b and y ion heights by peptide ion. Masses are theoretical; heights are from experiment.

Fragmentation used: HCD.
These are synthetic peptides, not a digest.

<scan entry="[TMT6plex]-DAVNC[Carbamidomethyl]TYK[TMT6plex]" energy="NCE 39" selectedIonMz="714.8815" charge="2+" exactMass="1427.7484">
<mz_array>345.20 376.28 416.23 515.30 539.34 629.35 640.39 789.38 800.42 890.42 914.46 1013.53 1053.49 1084.57</mz_array>
<intensity_array>100 36 24 19 19 12 14 8 7 8 20 11 6 45</intensity_array>
<annotation>"b1" "y1" "b2" "b3" "y2" "b4" "y3" "b5" "y4" "b6" "y5" "y6" "b7" "y7"</annotation>
</scan>

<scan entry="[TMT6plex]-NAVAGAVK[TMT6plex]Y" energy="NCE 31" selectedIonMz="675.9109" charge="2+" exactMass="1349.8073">
<mz_array>344.21 415.25 514.32 539.34 585.37 638.41 642.38 709.44 713.41 766.47 812.48 837.50 936.57 1007.61</mz_array>
<intensity_array>34 53 71 33 100 19 14 12 31 54 30 89 42 32</intensity_array>
<annotation>"b1" "b2" "b3" "y2" "b8^2" "y3" "b5" "y4" "b6" "y5" "b7" "y6" "y7" "y8"</annotation>
</scan>

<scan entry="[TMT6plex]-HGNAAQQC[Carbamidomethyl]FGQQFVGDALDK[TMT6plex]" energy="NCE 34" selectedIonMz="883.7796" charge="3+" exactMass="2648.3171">
<mz_array>269.65 305.17 340.69 367.23 376.28 404.72 424.25 468.75 491.30 538.29 548.76 604.39 609.33 622.30 650.81 675.42 680.37 714.84 778.86 790.45 808.43 847.47 852.40 936.48 946.54 1093.61 1096.52 1221.67 1243.58 1300.61 1406.75 1428.66</mz_array>
<intensity_array>3 10 6 14 60 20 3 24 34 11 32 27 19 6 15 44 37 29 35 17 48 100 16 30 45 30 14 6 10 7 5 5</intensity_array>
<annotation>"b3^2" "b4^2" "b5^2" "b1" "y1" "b6^2" "b2" "b7^2" "y2" "b3" "b8^2" "y3" "b4" "b9^2" "b10^2" "y4" "b5" "b11^2" "b12^2" "y5" "b6" "y6" "b13^2" "b7" "y7" "y8" "b8" "y9" "b9" "b10" "y11" "b11"</annotation>
</scan>

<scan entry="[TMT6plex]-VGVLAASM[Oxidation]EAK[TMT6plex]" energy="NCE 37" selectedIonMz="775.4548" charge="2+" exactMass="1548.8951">
<mz_array>329.24 376.28 386.26 447.31 485.33 576.36 598.41 669.45 723.39 740.49 810.42 827.52 881.46 952.50 1065.58 1103.60 1174.63 1221.67</mz_array>
<intensity_array>66 55 75 57 100 21 62 47 2 27 3 14 3 4 3 2 1 3</intensity_array>
<annotation>"b1" "y1" "b2" "y2" "b3" "y3" "b4" "b5" "y4" "b6" "y5" "b7" "y6" "y7" "y8" "b9" "b10" "y10"</annotation>
</scan>

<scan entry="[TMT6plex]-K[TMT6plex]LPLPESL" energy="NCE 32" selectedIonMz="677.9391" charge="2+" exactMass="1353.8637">
<mz_array>132.10 219.13 348.18 445.23 455.83 504.35 558.31 568.88 587.43 612.39 655.37 700.51 768.45 797.56 910.65 1136.74</mz_array>
<intensity_array>2 6 2 36 100 4 1 48 21 24 5 22 2 4 26 2</intensity_array>
<annotation>"y1" "y2" "y3" "y4" "b4^2" "b5^2" "y5" "b6^2" "b1" "b7^2" "y6" "b2" "y7" "b3" "b4" "b6"</annotation>
</scan>

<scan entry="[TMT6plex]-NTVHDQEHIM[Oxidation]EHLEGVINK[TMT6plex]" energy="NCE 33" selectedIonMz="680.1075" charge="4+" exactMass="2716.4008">
<mz_array>341.20 344.21 376.28 398.71 435.22 445.26 462.74 484.24 490.32 527.26 544.33 572.94 595.79 603.40 652.33 672.65 681.39 725.85 759.49 790.37 796.42 858.90 888.54 924.47 1001.62 1053.52</mz_array>
<intensity_array>15 17 94 32 9 49 21 7 100 41 67 11 91 61 32 9 19 23 31 21 44 8 32 14 8 38</intensity_array>
<annotation>"b4^2" "b1" "y1" "b5^2" "b9^3" "b2" "b6^2" "b10^3" "y2" "b7^2" "b3" "b12^3" "b8^2" "y3" "b9^2" "b15^3" "b4" "b10^2" "y5" "b11^2" "b5" "b12^2" "y6" "b6" "y7" "b7"</annotation>
</scan>

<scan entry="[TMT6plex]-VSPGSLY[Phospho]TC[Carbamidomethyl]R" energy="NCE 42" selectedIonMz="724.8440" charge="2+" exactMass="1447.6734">
<mz_array>175.12 329.24 335.15 416.27 436.20 517.21 570.34 657.38 679.23 770.46 792.31 879.34 936.36 1013.49 1033.42 1120.45</mz_array>
<intensity_array>80 100 24 69 16 2 16 49 9 31 5 11 23 6 33 12</intensity_array>
<annotation>"y1" "b1" "y2" "b2" "y3" "y8^2" "b4" "b5" "y4" "b6" "y5" "y6" "y7" "b7" "y8" "y9"</annotation>
</scan>

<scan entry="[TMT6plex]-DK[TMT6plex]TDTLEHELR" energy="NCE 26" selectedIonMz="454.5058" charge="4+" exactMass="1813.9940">
<mz_array>277.66 288.20 417.25 449.24 459.77 466.93 509.94 510.29 554.30 566.83 631.36 683.35</mz_array>
<intensity_array>67 17 50 33 100 33 17 100 67 67 83 17</intensity_array>
<annotation>"y4^2" "y2" "y3" "y7^2" "b4^2" "b8^3" "b9^3" "b5^2" "y4" "b6^2" "b7^2" "y5"</annotation>
</scan>

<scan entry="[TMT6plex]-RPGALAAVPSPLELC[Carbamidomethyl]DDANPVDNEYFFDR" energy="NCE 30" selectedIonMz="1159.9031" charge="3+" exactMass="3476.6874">
<mz_array>175.12 290.15 386.27 433.77 437.21 483.31 531.83 575.35 584.28 651.29 680.42 708.31 744.94 747.35 795.50 801.48 866.54 876.39 881.50 939.01 965.61 990.43 996.52 1032.04 1089.06 1105.46 1137.59 1149.69 1165.01 1187.13 1204.53 1244.64 1257.05 1301.58 1359.83 1366.18 1415.62 1486.66 1488.87 1716.71</mz_array>
<intensity_array>15 6 9 19 13 36 4 15 18 27 23 3 82 15 3 32 19 9 14 39 70 35 64 32 99 35 15 22 10 8 12 13 16 100 5 9 22 12 12 8</intensity_array>
<annotation>"y1" "y2" "b1" "b7^2" "y3" "b8^2" "b9^2" "b10^2" "y4" "y10^2" "b12^2" "y11^2" "b13^2" "y5" "b6" "b14^2" "b7" "y6" "b15^2" "b16^2" "b8" "y7" "b17^2" "b18^2" "b19^2" "y8" "b20^2" "b10" "y19^2" "b21^2" "y9" "b22^2" "y21^2" "y10" "b12" "b24^2" "y11" "y12" "b13" "y14"</annotation>
</scan>